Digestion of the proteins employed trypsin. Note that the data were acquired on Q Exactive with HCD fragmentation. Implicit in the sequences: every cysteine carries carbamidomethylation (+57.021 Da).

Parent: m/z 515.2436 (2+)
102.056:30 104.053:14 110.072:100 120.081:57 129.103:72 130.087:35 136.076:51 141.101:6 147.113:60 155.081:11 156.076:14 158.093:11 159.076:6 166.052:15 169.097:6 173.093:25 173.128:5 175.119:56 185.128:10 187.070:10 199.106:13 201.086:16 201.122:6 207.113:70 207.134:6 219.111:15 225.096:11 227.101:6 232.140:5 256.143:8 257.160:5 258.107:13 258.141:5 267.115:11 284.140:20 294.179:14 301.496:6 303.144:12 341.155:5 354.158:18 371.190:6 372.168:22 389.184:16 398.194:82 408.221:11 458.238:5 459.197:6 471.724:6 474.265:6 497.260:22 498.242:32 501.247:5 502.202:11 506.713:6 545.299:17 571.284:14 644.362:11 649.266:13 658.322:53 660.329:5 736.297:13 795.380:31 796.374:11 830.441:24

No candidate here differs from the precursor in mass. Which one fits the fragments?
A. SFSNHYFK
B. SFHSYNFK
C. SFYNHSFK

Answer: B
The b and y ion matches total 6 for A, 11 for B and 7 for C.

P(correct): 99%
Assigned peaks: 147.113 y1, 294.179 y2, 408.221 y3, 571.284 y4, 658.322 y5, 795.380 y6, 398.194 y6^2+, 471.724 y7^2+, 372.168 b3, 459.197 b4, 736.297 b6, 129.103 y1-H2O, 130.087 y1-NH3, 389.184 y6-H2O^2+, 354.158 b3-H2O, 207.113 a2, 225.096 int HS, 502.202 int HSYN, 110.072 imm H, 120.081 imm F, 136.076 imm Y